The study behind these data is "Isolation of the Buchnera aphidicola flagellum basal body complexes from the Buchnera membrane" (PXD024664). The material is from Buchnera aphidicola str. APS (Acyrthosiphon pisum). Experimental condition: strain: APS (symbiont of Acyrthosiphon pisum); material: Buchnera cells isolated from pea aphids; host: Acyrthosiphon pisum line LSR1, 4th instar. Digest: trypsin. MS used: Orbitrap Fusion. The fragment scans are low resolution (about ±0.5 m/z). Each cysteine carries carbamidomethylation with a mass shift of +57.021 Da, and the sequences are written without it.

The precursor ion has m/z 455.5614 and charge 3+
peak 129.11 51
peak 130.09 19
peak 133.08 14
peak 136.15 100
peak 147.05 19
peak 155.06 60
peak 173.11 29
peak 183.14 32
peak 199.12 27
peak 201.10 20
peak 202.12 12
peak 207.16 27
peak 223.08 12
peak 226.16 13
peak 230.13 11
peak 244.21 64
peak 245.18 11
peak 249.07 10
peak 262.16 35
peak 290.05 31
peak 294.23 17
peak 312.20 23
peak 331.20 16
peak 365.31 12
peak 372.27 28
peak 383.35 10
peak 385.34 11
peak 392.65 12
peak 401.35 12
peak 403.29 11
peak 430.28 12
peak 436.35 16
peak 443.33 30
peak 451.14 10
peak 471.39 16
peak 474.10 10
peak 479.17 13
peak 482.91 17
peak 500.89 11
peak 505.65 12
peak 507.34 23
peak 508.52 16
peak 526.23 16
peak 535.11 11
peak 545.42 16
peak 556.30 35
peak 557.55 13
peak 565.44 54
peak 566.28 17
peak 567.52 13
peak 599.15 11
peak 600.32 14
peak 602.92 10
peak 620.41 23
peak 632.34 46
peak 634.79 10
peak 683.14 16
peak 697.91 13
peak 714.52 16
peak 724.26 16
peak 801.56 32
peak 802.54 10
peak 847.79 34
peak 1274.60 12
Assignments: 147.05 -> y1 +K, 244.21 -> y2 +P, 372.27 -> y3 +K, 471.39 -> y4 +V, 600.32 -> y5 +E, 714.52 -> y6 +N, 801.56 -> y7 +S, 401.35 -> y7^2+, 482.91 -> y8^2+ +Y, 201.10 -> b2 +EA, 383.35 -> b7^2+, 129.11 -> y1-18, 226.16 -> y2-18, 183.14 -> b2-18, 312.20 -> b3-18, 173.11 -> a2, 136.15 -> immonium Y, 802.54 -> y7 M+1
Ranking:
1. EAEAYSNEVKPK, 0.99
Formula: C59H93N15O22 | Precursor mass error: +0.3 ppm | Matched intensity: 37% | Backbone bonds with an ion: 9 of 11 | Protein: Protein HflK (hflK, P57631) | Protein positions: 254-265 | Residues whose order the peaks leave open: E1-A2, E3-A4